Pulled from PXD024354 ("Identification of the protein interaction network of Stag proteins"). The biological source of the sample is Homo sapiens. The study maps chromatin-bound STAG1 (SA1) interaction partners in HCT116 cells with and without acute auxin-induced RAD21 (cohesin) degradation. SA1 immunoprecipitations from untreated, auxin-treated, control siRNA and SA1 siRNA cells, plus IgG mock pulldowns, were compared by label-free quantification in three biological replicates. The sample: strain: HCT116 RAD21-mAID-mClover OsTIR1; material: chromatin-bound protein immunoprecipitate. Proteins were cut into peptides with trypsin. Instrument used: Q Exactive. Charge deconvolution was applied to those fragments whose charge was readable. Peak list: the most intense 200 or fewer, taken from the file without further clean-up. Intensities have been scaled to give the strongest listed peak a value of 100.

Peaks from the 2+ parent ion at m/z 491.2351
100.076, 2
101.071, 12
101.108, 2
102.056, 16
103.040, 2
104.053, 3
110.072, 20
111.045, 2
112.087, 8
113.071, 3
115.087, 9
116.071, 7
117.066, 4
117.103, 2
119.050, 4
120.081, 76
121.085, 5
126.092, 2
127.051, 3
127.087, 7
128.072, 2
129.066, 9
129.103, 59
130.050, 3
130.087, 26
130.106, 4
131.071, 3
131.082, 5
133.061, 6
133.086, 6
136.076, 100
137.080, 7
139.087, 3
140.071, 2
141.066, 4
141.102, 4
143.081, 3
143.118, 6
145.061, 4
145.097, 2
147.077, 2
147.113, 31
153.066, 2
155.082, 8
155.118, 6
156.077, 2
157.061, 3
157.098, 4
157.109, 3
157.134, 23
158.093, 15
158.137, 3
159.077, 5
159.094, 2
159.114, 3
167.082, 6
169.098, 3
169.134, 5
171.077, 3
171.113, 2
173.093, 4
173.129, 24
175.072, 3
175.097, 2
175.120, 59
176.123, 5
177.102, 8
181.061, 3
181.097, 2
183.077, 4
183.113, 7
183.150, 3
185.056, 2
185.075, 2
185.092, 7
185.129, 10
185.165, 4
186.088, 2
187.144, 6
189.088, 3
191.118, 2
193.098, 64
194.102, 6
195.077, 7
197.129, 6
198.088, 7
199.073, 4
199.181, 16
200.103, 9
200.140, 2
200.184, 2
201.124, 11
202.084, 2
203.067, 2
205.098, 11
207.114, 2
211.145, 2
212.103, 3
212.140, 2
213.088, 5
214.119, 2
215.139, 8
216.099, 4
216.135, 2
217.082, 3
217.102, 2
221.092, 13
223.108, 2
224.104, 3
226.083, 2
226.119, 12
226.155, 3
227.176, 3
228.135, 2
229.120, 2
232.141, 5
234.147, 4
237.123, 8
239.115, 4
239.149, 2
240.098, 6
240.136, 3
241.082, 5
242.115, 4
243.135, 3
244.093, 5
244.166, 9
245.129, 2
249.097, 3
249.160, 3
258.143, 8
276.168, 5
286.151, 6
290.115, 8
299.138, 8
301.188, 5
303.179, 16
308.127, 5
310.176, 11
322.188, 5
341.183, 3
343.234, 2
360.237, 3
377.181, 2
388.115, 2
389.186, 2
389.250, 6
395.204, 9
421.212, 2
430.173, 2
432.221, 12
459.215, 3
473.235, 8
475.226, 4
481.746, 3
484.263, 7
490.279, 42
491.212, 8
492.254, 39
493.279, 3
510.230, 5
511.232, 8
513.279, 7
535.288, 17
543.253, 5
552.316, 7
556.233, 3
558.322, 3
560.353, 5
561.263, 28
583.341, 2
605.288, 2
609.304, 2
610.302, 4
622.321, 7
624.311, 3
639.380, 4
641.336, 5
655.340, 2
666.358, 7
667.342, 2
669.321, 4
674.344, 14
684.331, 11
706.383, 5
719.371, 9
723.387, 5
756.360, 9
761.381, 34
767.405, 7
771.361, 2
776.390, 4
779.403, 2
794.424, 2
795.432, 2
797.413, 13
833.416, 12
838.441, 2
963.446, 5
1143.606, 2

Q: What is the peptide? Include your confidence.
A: {"GYSLEEQR": 0.99}

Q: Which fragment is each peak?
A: Imm-Q = 101.07 | Imm-E = 102.06 | Imm-R-NH3 = 112.09 | Imm-Y = 136.08 | Imm-Y M+1 = 137.08 | y1-H2O = 157.11 | y1-NH3 = 158.09 | y1 = 175.12 | y1 M+1 = 176.12 | a2 = 193.10 | a2 M+1 = 194.10 | b2 = 221.09 | y2-NH3 = 286.15 | b3-H2O = 290.12 | y2 = 303.18 | b3 = 308.13 | b4 = 421.21 | y3 = 432.22 | y4-H2O = 543.25 | y4 = 561.26 | y5 = 674.34 | y6 = 761.38

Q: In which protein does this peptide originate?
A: TP53-binding protein 1 (TP53BP1, Q12888), residues 1851 to 1858.